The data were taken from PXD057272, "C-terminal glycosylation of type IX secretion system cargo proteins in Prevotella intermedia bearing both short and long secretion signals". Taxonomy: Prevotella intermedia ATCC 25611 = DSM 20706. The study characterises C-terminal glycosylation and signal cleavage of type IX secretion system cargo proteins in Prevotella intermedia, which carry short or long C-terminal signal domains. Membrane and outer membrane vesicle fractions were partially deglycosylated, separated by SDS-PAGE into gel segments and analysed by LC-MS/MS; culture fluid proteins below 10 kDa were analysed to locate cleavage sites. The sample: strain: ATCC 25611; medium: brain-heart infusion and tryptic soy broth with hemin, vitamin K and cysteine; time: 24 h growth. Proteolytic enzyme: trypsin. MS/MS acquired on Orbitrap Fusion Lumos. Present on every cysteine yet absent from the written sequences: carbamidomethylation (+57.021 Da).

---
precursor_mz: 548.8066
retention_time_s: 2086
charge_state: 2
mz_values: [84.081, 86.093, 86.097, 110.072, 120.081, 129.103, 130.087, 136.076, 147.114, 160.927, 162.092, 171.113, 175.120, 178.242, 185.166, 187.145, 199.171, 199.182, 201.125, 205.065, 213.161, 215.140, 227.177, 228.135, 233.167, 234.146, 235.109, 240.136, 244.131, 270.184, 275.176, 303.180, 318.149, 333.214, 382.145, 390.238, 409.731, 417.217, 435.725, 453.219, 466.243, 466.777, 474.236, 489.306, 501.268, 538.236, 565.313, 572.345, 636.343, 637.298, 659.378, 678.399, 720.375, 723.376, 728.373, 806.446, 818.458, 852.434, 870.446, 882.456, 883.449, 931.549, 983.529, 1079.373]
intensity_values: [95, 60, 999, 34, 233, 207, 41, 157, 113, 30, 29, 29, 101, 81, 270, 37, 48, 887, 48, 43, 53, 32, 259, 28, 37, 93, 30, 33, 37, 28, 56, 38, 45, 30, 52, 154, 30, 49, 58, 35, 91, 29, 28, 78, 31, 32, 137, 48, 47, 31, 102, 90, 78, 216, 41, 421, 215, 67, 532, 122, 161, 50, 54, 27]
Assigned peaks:
y1	147.114
y2	234.146
y3	333.214
y4	390.238
y5	489.306
y6	636.343
y7	723.376
y8	870.446
y8++	435.725
y9	983.529
b2	227.177
y1-H2O	129.103
y1-NH3	130.087
y6-CH4SO	572.345
y7-CH4SO	659.378
y8-CH4SO	806.446
y8-H2O	852.434
a2	199.182
internal FS	235.109
internal GVS	244.131
internal FSM(+15.99)	382.145
immonium K-NH3	84.081
immonium L/I	86.097
immonium F	120.081
Putative peptide: IIFSM(+15.99)VGVSK, high, 99%
Mods: oxidation on M5 | Theoretical neutral mass: 1095.5998 Da | Bonds covered: 9 of 9 | Protein: Energy-dependent translational throttle protein EttA (ettA, A0A246EX97) | Taxon: Prevotella intermedia | Order not fixed by the main ion series: none